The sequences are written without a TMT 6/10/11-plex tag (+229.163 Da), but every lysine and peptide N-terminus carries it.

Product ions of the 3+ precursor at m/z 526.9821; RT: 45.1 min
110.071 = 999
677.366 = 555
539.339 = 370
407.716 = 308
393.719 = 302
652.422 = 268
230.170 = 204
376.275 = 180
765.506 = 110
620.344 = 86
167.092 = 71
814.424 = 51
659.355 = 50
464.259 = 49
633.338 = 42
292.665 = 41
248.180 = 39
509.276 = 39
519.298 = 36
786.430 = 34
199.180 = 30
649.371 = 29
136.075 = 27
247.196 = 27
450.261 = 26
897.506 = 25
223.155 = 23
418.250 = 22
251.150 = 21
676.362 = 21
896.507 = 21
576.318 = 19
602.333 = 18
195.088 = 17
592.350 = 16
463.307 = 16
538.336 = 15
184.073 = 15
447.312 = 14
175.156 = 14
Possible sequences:
#1 STTTGHIIYK | near certain, 99%
PTMs: only the fixed ones
Molecular formula: C66[13C]8H121N15[15N]2O20
Mass error: +3.9 ppm
Explained intensity: 83%
Cleavages seen: 8 of 9
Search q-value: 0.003
From protein: Elongation factor 1-alpha (A0A2P1JI60)
Protein's organism: Plasmodium falciparum
Observed mass: 1577.924 Da
Marked peaks:
y1	376.275
y2	539.339
y3	652.422
y4	765.506
b2	418.250
b3	519.298
b4	620.344
b5	677.366
b6	814.424
b6++	407.716
b7++	464.259
b9++	602.333
b5-H2O	659.355
a4	592.350
a5	649.371
a6	786.430
internal-GH-CO	167.092
internal-GH	195.088
internal-HI-CO	223.155
internal-HI	251.150
imm(H)	110.071
imm(Y)	136.075
tag ion	230.170

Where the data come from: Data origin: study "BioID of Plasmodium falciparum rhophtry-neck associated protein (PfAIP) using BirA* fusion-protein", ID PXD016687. The sample analysed here came from Plasmodium falciparum. Conditions of this sample: material: schizont-infected erythrocytes; genotype: PfAIP-2xFKBP-GFP with mCherry-FRB-BirA* ligase; extract: streptavidin enrichment of biotinylated proteins; method: TMT labelling, nanoLC-MS/MS Q Exactive Plus, positive DDA; mixed samples: rapalog-treated and untreated. Digestion was done with trypsin.